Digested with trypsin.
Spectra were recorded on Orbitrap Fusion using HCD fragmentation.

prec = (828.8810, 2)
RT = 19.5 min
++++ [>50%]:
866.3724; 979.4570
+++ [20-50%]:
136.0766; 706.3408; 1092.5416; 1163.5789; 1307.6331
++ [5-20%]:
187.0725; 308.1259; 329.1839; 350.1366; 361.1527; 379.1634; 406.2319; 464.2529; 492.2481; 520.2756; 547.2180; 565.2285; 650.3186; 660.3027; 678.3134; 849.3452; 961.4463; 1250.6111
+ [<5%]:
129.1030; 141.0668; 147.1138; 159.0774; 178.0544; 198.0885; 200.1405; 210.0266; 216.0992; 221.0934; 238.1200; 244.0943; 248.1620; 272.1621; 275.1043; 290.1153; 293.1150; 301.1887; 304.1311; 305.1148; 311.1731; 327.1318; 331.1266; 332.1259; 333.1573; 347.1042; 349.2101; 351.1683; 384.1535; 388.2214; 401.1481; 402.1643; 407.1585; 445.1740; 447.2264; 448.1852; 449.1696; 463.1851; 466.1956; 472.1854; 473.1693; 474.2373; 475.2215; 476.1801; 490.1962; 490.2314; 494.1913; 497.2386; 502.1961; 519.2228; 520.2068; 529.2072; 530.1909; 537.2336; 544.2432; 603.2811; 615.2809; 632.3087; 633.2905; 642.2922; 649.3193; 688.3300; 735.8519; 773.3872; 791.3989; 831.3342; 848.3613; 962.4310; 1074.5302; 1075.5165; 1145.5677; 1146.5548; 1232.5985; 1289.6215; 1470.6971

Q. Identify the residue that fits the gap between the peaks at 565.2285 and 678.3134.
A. Subtraction gives 113.0849, which matches the residue mass of leucine or isoleucine (L/I) (113.0841).

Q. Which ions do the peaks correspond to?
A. {"147.11": "y1", "248.16": "y2", "349.21": "y3", "406.23": "y4", "520.28": "y5", "649.32": "y6", "706.34": "y7", "866.37": "y8", "979.46": "y9", "490.23": "y9(2+)", "1092.54": "y10", "1163.58": "y11", "1250.61": "y12", "1307.63": "y13", "1470.70": "y14", "735.85": "y14(2+)", "187.07": "b2", "350.14": "b3", "407.16": "b4", "494.19": "b5", "565.23": "b6", "678.31": "b7", "791.40": "b8", "129.10": "y1-H2O", "388.22": "y4-H2O", "688.33": "y7-H2O", "848.36": "y8-H2O", "849.35": "y8-NH3", "961.45": "y9-H2O", "962.43": "y9-NH3", "1074.53": "y10-H2O", "1075.52": "y10-NH3", "1145.57": "y11-H2O", "1146.55": "y11-NH3", "1232.60": "y12-H2O", "1289.62": "y13-H2O", "332.13": "b3-H2O", "476.18": "b5-H2O", "547.22": "b6-H2O", "660.30": "b7-H2O", "773.39": "b8-H2O", "159.08": "a2", "379.16": "a4", "466.20": "a5", "537.23": "a6", "650.32": "a7", "198.09": "internal GSA-H2O", "216.10": "internal GSA", "221.09": "internal YG", "244.09": "internal EN", "272.16": "internal SAI", "275.10": "internal EY-H2O", "290.12": "internal YGS-H2O", "293.12": "internal EY", "308.13": "internal YGS", "329.18": "internal GSAI", "347.10": "internal C[Carbamidomethyl]GE", "402.16": "internal ENGT", "136.08": "immonium Y"}

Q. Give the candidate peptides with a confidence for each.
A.
1. GEYGSAIIC[Carbamidomethyl]GENGTTK (99%)

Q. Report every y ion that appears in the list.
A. y1, y2, y3, y4, y5, y6, y7, y8, y9, y10, y11, y12, y13 and y14.